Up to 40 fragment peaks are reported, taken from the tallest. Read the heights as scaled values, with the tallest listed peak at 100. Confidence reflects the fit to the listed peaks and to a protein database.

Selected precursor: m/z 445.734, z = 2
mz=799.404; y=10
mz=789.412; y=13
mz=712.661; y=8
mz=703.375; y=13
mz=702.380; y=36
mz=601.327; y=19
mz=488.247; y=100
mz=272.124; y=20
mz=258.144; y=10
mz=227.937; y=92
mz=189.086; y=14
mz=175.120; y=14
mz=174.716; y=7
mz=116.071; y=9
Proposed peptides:
* TSTLPSER, probability 99%
Modified residues: none
Molecular formula: C36H63N11O15
Matched intensity: 59%
Protein: Protein 4.1 (Epb41, A0AAX6QXJ3)
Location: 735-742
Observed mass: 889.453 Da
Residues whose order the peaks leave open: P5-E7
Peak labels:
488.247: y4
702.380: y6
272.124: b3-H2O
601.327: y5
189.086: b2
175.120: y1
789.412: y7

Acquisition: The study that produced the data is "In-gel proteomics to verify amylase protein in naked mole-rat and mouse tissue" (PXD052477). Species listed for the study: Mus musculus and Heterocephalus glaber. Conditions of this sample: extract: in-gel tryptic digest. The proteins were cleaved with trypsin. Run on Orbitrap Exploris 480, fragmented with HCD.